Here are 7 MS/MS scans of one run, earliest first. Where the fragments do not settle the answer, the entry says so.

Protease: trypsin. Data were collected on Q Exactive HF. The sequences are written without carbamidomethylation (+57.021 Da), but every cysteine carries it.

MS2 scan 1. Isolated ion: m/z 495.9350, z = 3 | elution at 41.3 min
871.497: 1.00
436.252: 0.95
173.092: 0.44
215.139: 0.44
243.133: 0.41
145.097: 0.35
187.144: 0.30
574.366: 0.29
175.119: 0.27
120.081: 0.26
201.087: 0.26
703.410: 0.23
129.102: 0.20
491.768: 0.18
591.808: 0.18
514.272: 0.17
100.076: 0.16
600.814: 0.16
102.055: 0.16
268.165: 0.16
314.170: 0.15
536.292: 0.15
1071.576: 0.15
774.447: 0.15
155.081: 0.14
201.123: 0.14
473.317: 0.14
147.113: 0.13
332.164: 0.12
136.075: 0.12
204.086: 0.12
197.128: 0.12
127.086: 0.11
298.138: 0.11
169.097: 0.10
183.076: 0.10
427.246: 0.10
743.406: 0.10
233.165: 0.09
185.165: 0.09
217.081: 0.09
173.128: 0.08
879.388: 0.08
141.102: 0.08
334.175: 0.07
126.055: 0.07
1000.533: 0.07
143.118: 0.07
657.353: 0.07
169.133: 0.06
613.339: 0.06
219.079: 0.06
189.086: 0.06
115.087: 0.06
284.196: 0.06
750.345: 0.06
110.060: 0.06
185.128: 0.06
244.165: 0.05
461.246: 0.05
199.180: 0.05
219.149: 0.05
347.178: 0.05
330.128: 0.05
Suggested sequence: no reliable match

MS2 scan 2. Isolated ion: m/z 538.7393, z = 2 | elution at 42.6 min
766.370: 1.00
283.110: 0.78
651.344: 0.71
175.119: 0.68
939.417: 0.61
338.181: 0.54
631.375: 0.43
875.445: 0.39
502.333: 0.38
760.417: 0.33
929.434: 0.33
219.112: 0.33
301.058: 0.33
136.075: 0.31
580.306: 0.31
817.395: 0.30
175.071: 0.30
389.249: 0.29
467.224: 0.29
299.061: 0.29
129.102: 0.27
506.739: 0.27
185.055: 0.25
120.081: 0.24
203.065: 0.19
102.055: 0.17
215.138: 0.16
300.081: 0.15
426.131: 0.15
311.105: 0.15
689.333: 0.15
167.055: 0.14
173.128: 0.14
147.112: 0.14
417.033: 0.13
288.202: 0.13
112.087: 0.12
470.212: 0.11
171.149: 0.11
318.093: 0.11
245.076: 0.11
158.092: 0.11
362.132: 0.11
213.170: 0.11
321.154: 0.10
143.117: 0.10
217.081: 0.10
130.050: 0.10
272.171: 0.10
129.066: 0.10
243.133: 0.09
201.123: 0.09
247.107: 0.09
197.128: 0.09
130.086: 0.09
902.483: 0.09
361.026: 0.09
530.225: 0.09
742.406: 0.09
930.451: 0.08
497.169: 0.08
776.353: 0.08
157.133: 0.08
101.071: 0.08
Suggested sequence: M[Dioxidation]FDAIEYR (90%)
Modifications: dioxidation on M1 | Formula: C47H69N11O16S | Theoretical neutral mass: 1075.4644 Da | Share of listed intensity explained: 40% | Order taken from the database: M1-F2
Labelled peaks:
175.119 → y1
338.181 → y2
467.224 → y3
580.306 → y4
651.344 → y5
766.370 → y6
311.105 → b2
426.131 → b3
497.169 → b4
158.092 → y1-NH3
321.154 → y2-NH3
283.110 → a2
530.225 → parent-NH3++
102.055 → immonium E
112.087 → immonium R-NH3
120.081 → immonium F
136.075 → immonium Y

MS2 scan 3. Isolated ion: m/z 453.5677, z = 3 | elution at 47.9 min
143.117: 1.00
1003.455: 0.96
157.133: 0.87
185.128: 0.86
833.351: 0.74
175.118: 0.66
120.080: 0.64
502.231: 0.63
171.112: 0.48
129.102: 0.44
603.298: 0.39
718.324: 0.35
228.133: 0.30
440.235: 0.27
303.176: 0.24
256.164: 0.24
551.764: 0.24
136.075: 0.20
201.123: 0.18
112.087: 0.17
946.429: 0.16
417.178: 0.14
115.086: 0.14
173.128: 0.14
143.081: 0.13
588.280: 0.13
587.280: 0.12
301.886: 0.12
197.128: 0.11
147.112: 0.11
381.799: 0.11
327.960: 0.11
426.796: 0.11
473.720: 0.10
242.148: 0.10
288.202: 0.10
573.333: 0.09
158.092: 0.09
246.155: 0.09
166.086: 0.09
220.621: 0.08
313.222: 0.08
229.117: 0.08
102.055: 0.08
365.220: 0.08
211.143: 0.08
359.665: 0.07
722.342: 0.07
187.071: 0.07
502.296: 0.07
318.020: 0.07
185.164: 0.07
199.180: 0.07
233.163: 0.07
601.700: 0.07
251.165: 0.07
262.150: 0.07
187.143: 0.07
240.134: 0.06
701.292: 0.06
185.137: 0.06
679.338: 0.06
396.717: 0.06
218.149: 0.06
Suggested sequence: LAAVGLDDYHQR with an M+1 precursor (99%)
Modifications: none | Formula: C59H92N18O19 | Theoretical neutral mass: 1356.6786 Da | Share of listed intensity explained: 73% | Order taken from the database: L1-A2
Labelled peaks:
175.118 → y1
303.176 → y2
440.235 → y3
220.621 → y3++
603.298 → y4
718.324 → y5
359.665 → y5++
833.351 → y6
417.178 → y6++
946.429 → y7
473.720 → y7++
1003.455 → y8
502.231 → y8++
551.764 → y9++
587.280 → y10++
185.128 → b2
256.164 → b3
158.092 → y1-NH3
701.292 → y5-NH3
157.133 → a2
115.086 → int. AA-CO
143.081 → int. AA
143.117 → int. AV-CO
171.112 → int. AV
201.123 → int. LD-CO
228.133 → int. AVG
229.117 → int. LD
242.148 → int. AAV
112.087 → immonium R-NH3
136.075 → immonium Y

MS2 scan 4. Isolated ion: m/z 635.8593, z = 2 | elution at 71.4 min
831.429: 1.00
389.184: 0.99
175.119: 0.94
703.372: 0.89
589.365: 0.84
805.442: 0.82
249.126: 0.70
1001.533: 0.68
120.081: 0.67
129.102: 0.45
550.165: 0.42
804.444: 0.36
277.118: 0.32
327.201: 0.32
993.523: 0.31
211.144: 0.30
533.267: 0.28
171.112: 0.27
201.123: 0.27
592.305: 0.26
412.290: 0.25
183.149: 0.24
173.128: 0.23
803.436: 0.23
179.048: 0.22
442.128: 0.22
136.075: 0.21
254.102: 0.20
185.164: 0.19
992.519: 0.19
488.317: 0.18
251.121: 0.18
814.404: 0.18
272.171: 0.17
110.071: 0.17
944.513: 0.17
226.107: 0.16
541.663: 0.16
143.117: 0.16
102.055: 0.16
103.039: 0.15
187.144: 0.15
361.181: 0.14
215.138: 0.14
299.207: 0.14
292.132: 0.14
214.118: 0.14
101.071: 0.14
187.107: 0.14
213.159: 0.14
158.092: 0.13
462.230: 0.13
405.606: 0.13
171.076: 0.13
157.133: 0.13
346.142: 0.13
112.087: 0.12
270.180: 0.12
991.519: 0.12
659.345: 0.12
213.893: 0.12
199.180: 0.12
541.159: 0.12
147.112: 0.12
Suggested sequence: LGVGIQGLASGE[Methyl]R (75%) / something else (25%)
Labelled peaks:
175.119 → y1
462.230 → y4
533.267 → y5
703.372 → y7
831.429 → y8
944.513 → y9
1001.533 → y10
171.112 → b2
270.180 → b3
327.201 → b4
158.092 → y1-NH3
814.404 → y8-NH3
143.117 → a2
299.207 → a4
214.118 → int. GVG
101.071 → immonium Q
112.087 → immonium R-NH3

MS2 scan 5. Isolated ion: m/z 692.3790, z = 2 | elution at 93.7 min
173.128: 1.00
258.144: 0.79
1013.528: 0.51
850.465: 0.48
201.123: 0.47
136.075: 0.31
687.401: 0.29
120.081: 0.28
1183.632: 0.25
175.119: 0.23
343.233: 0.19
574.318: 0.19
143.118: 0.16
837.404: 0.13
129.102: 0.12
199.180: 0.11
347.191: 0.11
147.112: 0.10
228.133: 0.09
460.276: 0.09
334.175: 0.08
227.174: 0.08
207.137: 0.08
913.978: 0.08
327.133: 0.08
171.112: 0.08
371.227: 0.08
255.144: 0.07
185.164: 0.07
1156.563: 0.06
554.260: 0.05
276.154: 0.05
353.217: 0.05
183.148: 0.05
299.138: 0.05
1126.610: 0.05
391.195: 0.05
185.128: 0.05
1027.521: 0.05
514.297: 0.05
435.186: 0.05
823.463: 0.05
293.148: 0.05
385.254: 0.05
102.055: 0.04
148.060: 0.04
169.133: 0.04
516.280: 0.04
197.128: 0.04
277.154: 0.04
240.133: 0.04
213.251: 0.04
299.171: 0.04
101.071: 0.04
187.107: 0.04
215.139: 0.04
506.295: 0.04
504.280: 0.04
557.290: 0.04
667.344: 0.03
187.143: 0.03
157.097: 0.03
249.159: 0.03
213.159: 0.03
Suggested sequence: unidentified

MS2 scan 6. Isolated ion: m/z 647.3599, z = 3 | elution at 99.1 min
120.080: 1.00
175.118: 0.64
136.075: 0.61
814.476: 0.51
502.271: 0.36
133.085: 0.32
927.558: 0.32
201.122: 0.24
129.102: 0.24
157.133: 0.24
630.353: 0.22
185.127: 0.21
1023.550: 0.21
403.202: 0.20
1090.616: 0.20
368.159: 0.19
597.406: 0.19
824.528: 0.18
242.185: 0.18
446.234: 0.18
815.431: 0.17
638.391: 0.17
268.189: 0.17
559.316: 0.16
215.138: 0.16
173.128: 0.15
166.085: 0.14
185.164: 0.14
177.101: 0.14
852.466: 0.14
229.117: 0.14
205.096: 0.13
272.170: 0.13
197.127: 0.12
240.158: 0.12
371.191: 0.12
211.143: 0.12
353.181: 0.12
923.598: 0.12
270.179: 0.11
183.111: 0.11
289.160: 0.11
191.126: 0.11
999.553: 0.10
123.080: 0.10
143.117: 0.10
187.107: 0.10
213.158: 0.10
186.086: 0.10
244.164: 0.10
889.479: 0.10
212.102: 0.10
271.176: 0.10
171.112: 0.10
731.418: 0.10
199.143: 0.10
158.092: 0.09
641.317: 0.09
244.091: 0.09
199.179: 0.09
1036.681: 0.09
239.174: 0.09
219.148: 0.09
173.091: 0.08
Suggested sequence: AVAEQTNLLALNAAIEAAR with an M+1 precursor (50%) / GIAEQTNLLALNAAIEAAR with an M+1 precursor (35%)
The evidence is split between these peptides.
Labelled peaks (best match):
175.118 → y1
446.234 → y4
559.316 → y5
630.353 → y6
815.431 → y8
999.553 → y10
171.112 → b2
371.191 → b4
158.092 → y1-NH3
353.181 → b4-H2O
143.117 → a2

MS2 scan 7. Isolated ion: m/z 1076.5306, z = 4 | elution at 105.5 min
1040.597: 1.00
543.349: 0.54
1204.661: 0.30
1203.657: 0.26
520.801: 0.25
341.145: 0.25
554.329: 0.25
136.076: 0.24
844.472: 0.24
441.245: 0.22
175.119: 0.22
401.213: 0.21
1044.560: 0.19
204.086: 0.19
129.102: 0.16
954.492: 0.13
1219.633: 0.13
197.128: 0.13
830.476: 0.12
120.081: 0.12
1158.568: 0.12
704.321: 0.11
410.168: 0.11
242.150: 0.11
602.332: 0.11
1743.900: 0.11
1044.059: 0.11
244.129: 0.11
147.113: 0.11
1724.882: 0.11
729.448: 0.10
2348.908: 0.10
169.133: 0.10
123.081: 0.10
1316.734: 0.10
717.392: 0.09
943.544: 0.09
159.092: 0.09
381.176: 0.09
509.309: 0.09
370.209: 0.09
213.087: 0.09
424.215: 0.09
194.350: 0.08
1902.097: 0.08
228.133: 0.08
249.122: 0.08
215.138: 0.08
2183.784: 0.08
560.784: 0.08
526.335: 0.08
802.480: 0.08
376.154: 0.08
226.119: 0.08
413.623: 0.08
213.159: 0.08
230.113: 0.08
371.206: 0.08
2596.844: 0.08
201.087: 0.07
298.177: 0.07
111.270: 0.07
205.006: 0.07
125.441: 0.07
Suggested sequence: AGIQAIYLSGWQVAADNNSAESM[Oxidation]YPDQSLYPVDSVPTVVK with an M+3 precursor (65%) / AGIQAIYLSGW[Oxidation]QVAADNNSAESMYPDQSLYPVDSVPTVVK with an M+3 precursor (20%) / something else (15%)
These differ only in where the modification sits.
Labelled peaks (best match):
147.113 → y1
543.349 → y5
729.448 → y7
844.472 → y8
943.544 → y9
1040.597 → y10
520.801 → y10++
1203.657 → y11
602.332 → y11++
1316.734 → y12
1743.900 → y16
242.150 → b3
370.209 → b4
441.245 → b5
554.329 → b6
717.392 → b7
830.476 → b8
129.102 → y1-H2O
215.138 → y4-NH3++
424.215 → b5-NH3
526.335 → a6
802.480 → a8
169.133 → int. PV-CO
197.128 → int. PV
201.087 → int. AE
213.087 → int. PD
228.133 → int. QV
298.177 → int. VPT
341.145 → int. PDQ
704.321 → int. PDQSLY
136.076 → immonium Y
159.092 → immonium W
1204.661 → y11 M+1